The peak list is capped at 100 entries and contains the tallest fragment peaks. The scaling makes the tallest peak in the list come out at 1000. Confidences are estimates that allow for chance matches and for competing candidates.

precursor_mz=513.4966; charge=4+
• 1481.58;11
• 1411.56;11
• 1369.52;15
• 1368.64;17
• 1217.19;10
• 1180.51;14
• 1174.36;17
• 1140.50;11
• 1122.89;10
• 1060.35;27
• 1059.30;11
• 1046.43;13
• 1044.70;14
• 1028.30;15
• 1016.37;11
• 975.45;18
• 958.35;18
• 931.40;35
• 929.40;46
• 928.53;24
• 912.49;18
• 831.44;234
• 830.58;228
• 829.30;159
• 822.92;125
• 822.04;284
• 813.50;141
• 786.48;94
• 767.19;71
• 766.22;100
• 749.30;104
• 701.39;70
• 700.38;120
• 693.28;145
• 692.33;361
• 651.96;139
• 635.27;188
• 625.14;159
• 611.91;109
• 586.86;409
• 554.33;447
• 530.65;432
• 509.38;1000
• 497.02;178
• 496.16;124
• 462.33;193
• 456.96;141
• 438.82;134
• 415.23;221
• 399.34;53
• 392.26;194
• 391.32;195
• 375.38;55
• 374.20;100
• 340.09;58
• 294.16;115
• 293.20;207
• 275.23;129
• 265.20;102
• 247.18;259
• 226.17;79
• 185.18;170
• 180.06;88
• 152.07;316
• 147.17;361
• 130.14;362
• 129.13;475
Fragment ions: y1 +K = 147.17, y2 +F = 294.16, y3 +P = 391.32, y4 +A = 462.33, y6 +DD = 692.33, y7 +H = 829.30, y7(2+) = 415.23, y8 +V = 928.53, y11(2+) +KDM = 651.96, y13(2+) +NN = 766.22, y14(2+) +E = 830.58, b1 +[Acetyl]-H = 180.06, b2 +L = 293.20, b5 +VEN = 635.27, b6 +N = 749.30, b8(2+) +KD = 497.02, b10(2+) +MV = 611.91, b15(3+) = 586.86, y1-H2O = 129.13, b2-H2O = 275.23, b13-H2O(2+) = 786.48, a1 = 152.07, a2 = 265.20, b3-H2O or y3-NH3 = 374.20, y9(2+) or b13(3+) = 530.65, b14(3+) or y14(3+) = 554.33, b14-H2O(2+) or y14-NH3(2+) = 822.04, precursor-H2O(4+) = 509.38, y6 M+1 = 693.28
Peptide call: [Acetyl]-HLVENNKDMVHDDAPFK, strong, 85%
Modified residues: acetylation on the N-terminus
Elemental formula: C89H135N25O29S
Calculated monoisotopic mass: 2049.9578 Da
Explained intensity: 70%
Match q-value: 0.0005
Protein match: Vitellogenin 6 precursor (vtg6, A0A8M1NG90)
Precursor neutral mass: 2049.957 Da
Residues whose order the peaks leave open: K7-D8

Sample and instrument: Source species: Danio rerio. Sample conditions: material: extracellular vesicles. Proteins were digested with trypsin. Peptides were fragmented with HCD and the spectra were recorded on LTQ Orbitrap. The fragment scans are low resolution (about ±0.5 m/z).